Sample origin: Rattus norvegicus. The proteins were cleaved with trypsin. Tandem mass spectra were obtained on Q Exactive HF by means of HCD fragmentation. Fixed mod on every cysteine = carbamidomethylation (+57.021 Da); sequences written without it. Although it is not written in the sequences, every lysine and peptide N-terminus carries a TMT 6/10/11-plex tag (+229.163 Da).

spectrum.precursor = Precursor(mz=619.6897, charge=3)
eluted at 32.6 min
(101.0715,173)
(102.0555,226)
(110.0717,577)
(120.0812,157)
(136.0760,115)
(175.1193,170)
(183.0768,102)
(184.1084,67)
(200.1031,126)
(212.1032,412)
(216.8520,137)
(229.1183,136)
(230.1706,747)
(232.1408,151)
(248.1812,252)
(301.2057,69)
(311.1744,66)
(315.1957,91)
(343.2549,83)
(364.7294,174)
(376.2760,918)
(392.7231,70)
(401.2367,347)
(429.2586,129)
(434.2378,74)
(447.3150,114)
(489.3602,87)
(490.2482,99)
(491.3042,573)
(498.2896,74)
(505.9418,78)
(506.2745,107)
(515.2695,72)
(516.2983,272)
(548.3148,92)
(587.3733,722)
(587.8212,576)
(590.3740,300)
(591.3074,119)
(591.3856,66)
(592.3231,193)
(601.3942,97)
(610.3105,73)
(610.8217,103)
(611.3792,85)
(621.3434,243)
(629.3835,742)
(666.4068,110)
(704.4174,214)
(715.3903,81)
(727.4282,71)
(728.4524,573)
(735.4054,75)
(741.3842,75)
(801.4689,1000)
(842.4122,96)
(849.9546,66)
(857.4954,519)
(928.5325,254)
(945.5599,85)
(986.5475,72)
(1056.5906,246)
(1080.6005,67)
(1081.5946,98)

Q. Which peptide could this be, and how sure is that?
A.
  AQSLVEAQPNVDK (prob. 0.99)

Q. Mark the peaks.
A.
101.0715	immonium Q
102.0555	immonium E
184.1084	PN-CO internal
200.1031	AQ internal
212.1032	PN internal
229.1183	VE internal
230.1706	whole tag
301.2057	b1
311.1744	PNV internal
376.2760	y1
392.7231	y5-NH3²⁺
401.2367	y5²⁺
491.3042	y2
498.2896	b3-H2O
516.2983	b3
590.3740	y3
611.3792	b4-H2O
629.3835	b4
704.4174	y4
728.4524	b5
801.4689	y5
857.4954	b6
928.5325	b7
1056.5906	b8

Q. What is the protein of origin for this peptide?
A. 2-oxoglutarate dehydrogenase complex component E1 (Ogdh, Q5XI78), residues 110 to 122.